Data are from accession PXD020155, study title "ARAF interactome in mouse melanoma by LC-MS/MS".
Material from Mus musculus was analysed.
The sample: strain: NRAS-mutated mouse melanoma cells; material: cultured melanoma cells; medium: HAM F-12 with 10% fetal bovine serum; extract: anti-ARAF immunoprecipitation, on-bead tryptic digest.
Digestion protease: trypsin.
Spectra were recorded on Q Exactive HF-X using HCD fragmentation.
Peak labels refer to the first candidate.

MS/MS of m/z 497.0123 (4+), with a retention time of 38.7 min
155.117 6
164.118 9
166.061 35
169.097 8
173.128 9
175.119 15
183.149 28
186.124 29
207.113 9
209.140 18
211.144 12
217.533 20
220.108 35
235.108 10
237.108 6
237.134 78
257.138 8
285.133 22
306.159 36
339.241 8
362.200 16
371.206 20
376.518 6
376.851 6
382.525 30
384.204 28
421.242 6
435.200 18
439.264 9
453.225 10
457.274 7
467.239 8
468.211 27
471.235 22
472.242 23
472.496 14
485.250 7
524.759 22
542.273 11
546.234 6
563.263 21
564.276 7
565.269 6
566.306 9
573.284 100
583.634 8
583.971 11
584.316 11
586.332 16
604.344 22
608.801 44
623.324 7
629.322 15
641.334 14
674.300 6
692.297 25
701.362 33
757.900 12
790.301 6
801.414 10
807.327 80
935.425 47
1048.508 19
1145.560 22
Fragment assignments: 169.097 = int. AP, 175.119 = y1, 183.149 = int. PL-CO, 186.124 = int. GK, 207.113 = int. FS-CO, 209.140 = a2, 211.144 = int. PL, 235.108 = int. FS, 237.134 = b2, 257.138 = int. HF-CO, 285.133 = int. HF, 306.159 = y2, 339.241 = int. PLK, 382.525 = y9+++, 384.204 = b3, 435.200 = y3, 453.225 = b4-H2O, 468.211 = y7++, 471.235 = b4, 472.242 = y16++++, 472.496 = y16++++ isotope, 485.250 = int. HFSI, 524.759 = y8++, 546.234 = y4-NH3, 563.263 = y4, 564.276 = y9-H2O++, 566.306 = b5-H2O, 573.284 = y9++, 583.634 = y15+++, 583.971 = y15+++ isotope, 584.316 = b5, 608.801 = y10++, 623.324 = b6-H2O, 629.322 = y16+++, 641.334 = b6, 674.300 = y5-H2O, 692.297 = y5, 701.362 = y12++, 757.900 = y13++, 790.301 = y6-NH3, 801.414 = y14++, 807.327 = y6, 935.425 = y7, 1048.508 = y8, 1145.560 = y9
Possible peptides:
1. VHFSIGKAPLKDEQEMR	confident, 99%
Mods: none
Theoretical neutral mass: 1984.0200 Da
Error: +0.0 ppm
Matched intensity: 80%
Protein match: E3 ubiquitin-protein ligase MYCBP2 (Mycbp2, Q7TPH6)
Protein positions: 3039-3055
Organism: Mus musculus
Precursor neutral mass: 1984.020 Da
Order not fixed by the main ion series: none